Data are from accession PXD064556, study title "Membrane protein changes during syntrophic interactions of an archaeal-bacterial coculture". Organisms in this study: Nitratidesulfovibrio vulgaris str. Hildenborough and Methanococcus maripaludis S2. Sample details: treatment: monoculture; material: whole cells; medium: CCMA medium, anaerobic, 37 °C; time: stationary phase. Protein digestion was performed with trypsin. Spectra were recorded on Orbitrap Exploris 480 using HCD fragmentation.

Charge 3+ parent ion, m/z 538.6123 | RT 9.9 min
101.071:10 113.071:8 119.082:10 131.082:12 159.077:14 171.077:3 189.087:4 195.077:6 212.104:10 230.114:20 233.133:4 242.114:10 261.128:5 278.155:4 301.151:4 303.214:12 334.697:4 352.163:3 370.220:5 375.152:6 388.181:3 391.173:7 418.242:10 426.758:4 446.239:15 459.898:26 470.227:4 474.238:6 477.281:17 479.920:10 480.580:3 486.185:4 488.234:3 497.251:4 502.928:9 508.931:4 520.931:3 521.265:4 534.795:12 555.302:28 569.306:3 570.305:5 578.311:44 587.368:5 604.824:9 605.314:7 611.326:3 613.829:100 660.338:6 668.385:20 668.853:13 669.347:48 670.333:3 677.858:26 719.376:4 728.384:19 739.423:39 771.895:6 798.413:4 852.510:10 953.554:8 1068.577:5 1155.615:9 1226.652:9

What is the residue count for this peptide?
Peptide length = 15 residues.

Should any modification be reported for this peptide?
No reportable modification.

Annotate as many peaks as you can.
303.214 is y2 +RK; 418.242 is y3 +D; 555.302 is y4 +H; 278.155 is y4++; 668.385 is y5 +L; 334.697 is y5++; 739.423 is y6 +A; 852.510 is y7 +I; 426.758 is y7++; 953.554 is y8 +T; 477.281 is y8++; 1068.577 is y9 +D; 534.795 is y9++; 1155.615 is y10 +S; 578.311 is y10++; 1226.652 is y11 +A; 613.829 is y11++; 677.858 is y12++ +Q; 728.384 is y13++ +T; 771.895 is y14++ +S; 159.077 is b2 +AS; 388.181 is b4 +TQ; 569.306 is y10-H2O++; 604.824 is y11-H2O++; 605.314 is y11-NH3++; 668.853 is y12-H2O++; 669.347 is y12-NH3++; 719.376 is y13-H2O++; 242.114 is b3-H2O; 131.082 is a2; 171.077 is internal ST-H2O; 189.087 is internal ST; 212.104 is internal TQ-H2O; 230.114 is internal TQ; 301.151 is internal TQA; 375.152 is internal ASDT; 101.071 is imm Q

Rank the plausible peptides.
1) ASTQASDTIALHDRK (0.99)

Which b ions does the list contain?
b2 and b4.

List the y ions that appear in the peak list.
y2, y3, y4, y5, y6, y7, y8, y9, y10, y11, y12, y13 and y14.

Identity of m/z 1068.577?
m/z 1068.577, ion y9, the last 9 residues (DTIALHDRK), charge 1+.

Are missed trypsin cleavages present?
Missed sites: 1, after R14.